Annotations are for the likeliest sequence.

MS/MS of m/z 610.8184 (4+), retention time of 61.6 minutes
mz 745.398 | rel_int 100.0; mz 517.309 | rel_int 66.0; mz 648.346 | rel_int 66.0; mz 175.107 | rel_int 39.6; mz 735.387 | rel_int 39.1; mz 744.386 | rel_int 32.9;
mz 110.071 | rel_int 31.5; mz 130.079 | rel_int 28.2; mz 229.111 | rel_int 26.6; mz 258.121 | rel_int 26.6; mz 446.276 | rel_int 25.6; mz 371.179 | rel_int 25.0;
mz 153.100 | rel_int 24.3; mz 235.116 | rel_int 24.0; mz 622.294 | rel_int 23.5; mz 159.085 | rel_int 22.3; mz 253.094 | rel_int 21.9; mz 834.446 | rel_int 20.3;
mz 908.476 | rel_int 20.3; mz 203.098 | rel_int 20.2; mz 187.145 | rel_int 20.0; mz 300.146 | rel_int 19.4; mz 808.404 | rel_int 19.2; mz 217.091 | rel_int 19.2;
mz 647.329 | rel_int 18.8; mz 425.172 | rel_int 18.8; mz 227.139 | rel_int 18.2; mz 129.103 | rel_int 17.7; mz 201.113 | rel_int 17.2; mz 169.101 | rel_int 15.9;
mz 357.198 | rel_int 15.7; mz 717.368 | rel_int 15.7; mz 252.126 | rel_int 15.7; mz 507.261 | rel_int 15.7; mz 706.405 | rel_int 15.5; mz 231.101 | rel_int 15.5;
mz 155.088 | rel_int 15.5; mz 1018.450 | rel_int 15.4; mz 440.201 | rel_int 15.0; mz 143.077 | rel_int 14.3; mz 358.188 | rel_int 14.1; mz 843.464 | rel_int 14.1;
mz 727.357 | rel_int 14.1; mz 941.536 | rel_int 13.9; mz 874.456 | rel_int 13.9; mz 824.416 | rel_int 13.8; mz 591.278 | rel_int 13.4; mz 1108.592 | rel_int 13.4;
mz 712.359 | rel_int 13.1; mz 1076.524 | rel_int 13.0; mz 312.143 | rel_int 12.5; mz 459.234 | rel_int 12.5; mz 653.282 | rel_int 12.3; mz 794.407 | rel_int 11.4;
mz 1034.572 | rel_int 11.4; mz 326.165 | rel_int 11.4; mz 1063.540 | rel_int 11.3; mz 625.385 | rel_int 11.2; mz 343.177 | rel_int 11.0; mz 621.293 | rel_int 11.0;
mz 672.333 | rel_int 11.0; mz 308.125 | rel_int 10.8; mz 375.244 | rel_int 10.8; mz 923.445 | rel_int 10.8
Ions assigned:
* 446.276 = y4
* 517.309 = y5
* 648.346 = y6
* 745.398 = y7
* 874.456 = y8
* 908.476 = b8
* 647.329 = b6-NH3
* 706.405 = int PHKVML
* 110.071 = H immonium
Proposed sequence: MAPHKVMLITTGTQGEPMAALSR
ID confidence: fairly high, 90%
PTMs: none
Formula: C104H178N30O31S3
Theoretical neutral mass: 2439.2436 Da
Error: +0.3 ppm
Backbone bonds with an ion: 6 of 22
Protein match: Ribonuclease J (rnj, P54122)
Location: 434-456
Species: Corynebacterium glutamicum

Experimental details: Origin (species): Corynebacterium glutamicum ATCC 13032. The proteins had been digested by trypsin. The peptides were measured on TripleTOF 6600.